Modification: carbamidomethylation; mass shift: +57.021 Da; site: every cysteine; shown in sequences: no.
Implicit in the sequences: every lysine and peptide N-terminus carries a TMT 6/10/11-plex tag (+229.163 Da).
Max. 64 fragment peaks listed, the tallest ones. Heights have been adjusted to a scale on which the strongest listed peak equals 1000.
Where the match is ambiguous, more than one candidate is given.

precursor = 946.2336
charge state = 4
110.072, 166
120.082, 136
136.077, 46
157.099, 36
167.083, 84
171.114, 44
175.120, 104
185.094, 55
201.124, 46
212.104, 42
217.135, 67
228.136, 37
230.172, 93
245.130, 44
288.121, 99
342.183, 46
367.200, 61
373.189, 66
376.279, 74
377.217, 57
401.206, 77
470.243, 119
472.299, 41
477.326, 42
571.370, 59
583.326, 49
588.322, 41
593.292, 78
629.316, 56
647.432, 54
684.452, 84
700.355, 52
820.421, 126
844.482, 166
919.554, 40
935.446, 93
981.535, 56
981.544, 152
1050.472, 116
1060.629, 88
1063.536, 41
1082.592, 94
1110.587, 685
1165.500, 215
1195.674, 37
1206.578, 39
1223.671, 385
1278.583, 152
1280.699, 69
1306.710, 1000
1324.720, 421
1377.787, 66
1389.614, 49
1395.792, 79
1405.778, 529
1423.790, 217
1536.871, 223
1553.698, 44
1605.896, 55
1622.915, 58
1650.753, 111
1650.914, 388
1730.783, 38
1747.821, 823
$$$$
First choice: IEVLCHELTVLNPSVTPPFQLDDDNLSETTR, secure
Elemental formula: C162[13C]4H266N41[15N]O56S
Error: -0.8 ppm
Bond coverage: 21 of 30
Source protein: Aspartate--tRNA(Asp/Asn) ligase (aspS, Q0KEG8)
Residues: 95-125
Organism: Cupriavidus necator
Residues the ladder does not order: I1-E2, P13-T16, P18-Q20, N25-L26, S27-E28
Peak assignments: 175.120 = y1 | 377.217 = y3 | 593.292 = y5 | 820.421 = y7 | 935.446 = y8 | 1050.472 = y9 | 1165.500 = y10 | 1278.583 = y11 | 1650.753 = y14 | 1747.821 = y15 | 472.299 = b2 | 571.370 = b3 | 684.452 = b4 | 844.482 = b5 | 981.535 = b6 | 1110.587 = b7 | 1223.671 = b8 | 1324.720 = b9 | 1423.790 = b10 | 1536.871 = b11 | 1650.914 = b12 | 1389.614 = y12-NH3 | 1730.783 = y15-NH3 | 1306.710 = b9-H2O | 1405.778 = b10-H2O | 1082.592 = a7 | 1195.674 = a8 | 1395.792 = a10 | 1622.915 = a12 | 157.099 = int. PS-CO | 167.083 = int. PS-H2O | 185.094 = int. PS | 201.124 = int. TV | 212.104 = int. NP | 217.135 = int. PF-CO | 228.136 = int. LN | 245.130 = int. PF | 342.183 = int. PPF | 373.189 = int. VLC | 470.243 = int. PPFQ | 583.326 = int. PPFQL | 110.072 = immonium H | 120.082 = immonium F | 230.172 = intact tag

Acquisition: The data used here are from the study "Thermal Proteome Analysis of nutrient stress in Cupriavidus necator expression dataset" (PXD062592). The origin of the sample is Cupriavidus necator H16. Sample details: strain: H16; material: cells. Proteolysis was carried out with trypsin. MS instrument: Q Exactive. Processing: isotope clusters collapsed and converted to charge 1; other peaks left as measured.